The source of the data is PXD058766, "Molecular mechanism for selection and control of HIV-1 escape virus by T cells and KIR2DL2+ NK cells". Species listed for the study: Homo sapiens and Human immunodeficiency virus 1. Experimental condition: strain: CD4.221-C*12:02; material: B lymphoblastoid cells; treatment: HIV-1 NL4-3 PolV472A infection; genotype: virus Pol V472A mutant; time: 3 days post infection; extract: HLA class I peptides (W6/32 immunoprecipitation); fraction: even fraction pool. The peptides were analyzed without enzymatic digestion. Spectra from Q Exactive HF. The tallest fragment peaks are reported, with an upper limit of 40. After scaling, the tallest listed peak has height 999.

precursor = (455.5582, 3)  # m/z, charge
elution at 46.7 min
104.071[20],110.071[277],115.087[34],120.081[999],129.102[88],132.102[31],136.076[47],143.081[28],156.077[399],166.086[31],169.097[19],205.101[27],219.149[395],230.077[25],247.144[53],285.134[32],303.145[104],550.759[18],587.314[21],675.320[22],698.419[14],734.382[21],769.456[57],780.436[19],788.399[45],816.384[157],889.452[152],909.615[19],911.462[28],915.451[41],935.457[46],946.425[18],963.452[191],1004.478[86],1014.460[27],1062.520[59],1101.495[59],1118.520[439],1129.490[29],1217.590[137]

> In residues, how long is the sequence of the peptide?
The peptide has 11 residues.

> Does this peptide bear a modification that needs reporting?
None.

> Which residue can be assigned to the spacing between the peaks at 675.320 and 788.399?
A difference of 113.079 is observed; it matches leucine or isoleucine (L/I), residue mass 113.084.

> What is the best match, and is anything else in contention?
1) FVNDTLRSEFH - near certain

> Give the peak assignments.
y1 = 156.077, y2 = 303.145, y5 = 675.320, y6 = 788.399, y7 = 889.452, y8 = 1004.478, y9 = 1118.520, y10 = 1217.590, b2 = 247.144, b9 = 1062.520, y2-H2O = 285.134, y9-NH3 = 1101.495, y9-H2O^2 = 550.759, a2 = 219.149, ND internal = 230.077, Imm-H = 110.071, Imm-F = 120.081